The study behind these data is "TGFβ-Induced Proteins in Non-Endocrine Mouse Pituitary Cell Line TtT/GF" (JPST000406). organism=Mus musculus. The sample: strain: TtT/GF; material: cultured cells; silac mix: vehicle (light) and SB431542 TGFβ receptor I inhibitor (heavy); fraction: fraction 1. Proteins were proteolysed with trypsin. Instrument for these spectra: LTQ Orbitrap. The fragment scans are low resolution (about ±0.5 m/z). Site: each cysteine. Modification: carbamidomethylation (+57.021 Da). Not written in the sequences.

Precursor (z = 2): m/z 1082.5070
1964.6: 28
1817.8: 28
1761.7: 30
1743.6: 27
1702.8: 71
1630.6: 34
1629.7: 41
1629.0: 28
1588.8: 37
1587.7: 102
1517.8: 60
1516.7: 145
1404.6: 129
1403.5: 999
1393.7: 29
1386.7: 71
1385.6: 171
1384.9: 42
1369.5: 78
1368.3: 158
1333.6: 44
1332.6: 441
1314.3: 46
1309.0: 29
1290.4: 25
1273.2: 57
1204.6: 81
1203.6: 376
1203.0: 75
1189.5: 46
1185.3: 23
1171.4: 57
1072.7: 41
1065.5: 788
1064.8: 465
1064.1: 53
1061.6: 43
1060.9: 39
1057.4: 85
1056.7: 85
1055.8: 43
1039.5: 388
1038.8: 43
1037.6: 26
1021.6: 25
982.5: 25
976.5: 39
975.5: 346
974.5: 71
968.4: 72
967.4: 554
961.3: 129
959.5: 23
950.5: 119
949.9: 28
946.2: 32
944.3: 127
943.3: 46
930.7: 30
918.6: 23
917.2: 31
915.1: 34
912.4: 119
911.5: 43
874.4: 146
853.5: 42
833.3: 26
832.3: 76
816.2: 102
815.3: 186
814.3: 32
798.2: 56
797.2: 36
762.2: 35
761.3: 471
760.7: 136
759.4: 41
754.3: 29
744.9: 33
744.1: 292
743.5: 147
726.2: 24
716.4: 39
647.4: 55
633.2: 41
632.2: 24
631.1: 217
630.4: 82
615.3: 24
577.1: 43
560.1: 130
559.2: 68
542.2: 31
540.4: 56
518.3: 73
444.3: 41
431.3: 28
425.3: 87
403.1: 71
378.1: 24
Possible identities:
- QAFDDAIAELDTLNEDSYK(+6) (almost certain)
Modified residues: a heavy SILAC label on K19
Elemental formula: C87[13C]6H140N22O37
Precursor error: +2.0 ppm
Explained intensity: 52%
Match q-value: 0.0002
From protein: 14-3-3 protein eta (Ywhah, P68510)
Species: Mus musculus
Peak identities:
y3: 403.1
y4: 518.3
y5: 647.4
y7: 874.4
y8: 975.5
y10: 1203.6
y11: 1332.6
y12: 1403.5
y13: 1516.7
y14: 1587.7
y15: 1702.8
y16: 1817.8
b5: 577.1
b8: 832.3
b9: 961.3
b11: 1189.5
b16: 1761.7
b5-H2O: 559.2
b5-NH3: 560.1
b6-NH3: 631.1
b8-H2O: 814.3
b8-NH3: 815.3
b9-NH3: 944.3
b10-NH3: 1057.4
b11-H2O: 1171.4
b15-NH3: 1629.7
b7-NH3 or y6-NH3: 744.1
y6 or b7: 761.3
b13-H2O or y12-H2O: 1385.6
b6-NH3 M+1: 632.2
b8-NH3 M+1: 816.2
b8 M+1: 833.3
y8 M+1: 976.5
y10 M+1: 1204.6
y11 M+1: 1333.6
y12 M+1: 1404.6
y14 M+1: 1588.8
b15-NH3 M+1: 1630.6